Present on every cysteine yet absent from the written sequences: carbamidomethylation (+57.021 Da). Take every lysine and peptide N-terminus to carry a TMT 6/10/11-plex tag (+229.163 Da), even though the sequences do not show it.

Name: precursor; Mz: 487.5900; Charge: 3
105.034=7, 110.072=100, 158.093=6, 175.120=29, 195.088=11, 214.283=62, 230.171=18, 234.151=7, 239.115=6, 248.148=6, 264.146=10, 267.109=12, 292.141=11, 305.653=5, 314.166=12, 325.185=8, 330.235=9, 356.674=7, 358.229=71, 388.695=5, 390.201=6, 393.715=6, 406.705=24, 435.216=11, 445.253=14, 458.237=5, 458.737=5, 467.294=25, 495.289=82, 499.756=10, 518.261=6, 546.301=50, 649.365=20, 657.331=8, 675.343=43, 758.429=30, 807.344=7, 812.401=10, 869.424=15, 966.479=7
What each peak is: {"175.12": "y1 +R", "445.25": "y4 +AAQ", "546.30": "y5 +T", "675.34": "y6 +E", "812.40": "y7 +H", "406.71": "y7²⁺", "869.42": "y8 +G", "435.22": "y8²⁺", "966.48": "y9 +P", "358.23": "b1 +Q", "495.29": "b2 +H", "248.15": "b2²⁺", "649.37": "b4 +PG", "325.19": "b4²⁺", "393.72": "b5²⁺ +H", "458.24": "b6²⁺ +E", "158.09": "y1-NH3", "657.33": "y6-H2O", "499.76": "b7-H2O²⁺", "330.24": "a1", "467.29": "a2", "195.09": "internal GH", "239.12": "internal HE-CO", "267.11": "internal HE", "292.14": "internal HPG", "110.07": "immonium H", "230.17": "intact tag", "458.74": "b6²⁺ isotope"}
Top hit: QHPGHETAAQR
Match probability: 99%
PTMs: only the fixed ones | Formula: C58[13C]4H98N21[15N]O19 | Calculated mass: 1459.7483 Da | Precursor mass error: -0.1 ppm | Intensity explained: 79% | Bonds covered: 8 of 10 | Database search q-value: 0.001 | Order not fixed by the main ion series: A8-Q10

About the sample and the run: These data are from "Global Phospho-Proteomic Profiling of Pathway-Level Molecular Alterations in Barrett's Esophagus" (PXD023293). Sampled organism(s): Homo sapiens. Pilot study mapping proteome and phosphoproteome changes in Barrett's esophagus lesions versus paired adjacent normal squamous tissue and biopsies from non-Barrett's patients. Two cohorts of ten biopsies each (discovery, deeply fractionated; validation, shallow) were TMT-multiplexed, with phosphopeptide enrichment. Sample details: material: esophageal biopsy; multiplexed: Barrett's esophagus, paired adjacent normal and non-Barrett's control biopsies. For digestion, trypsin was used. Acquired on Q Exactive HF-X. Charge deconvolution was applied to those fragments whose charge was readable.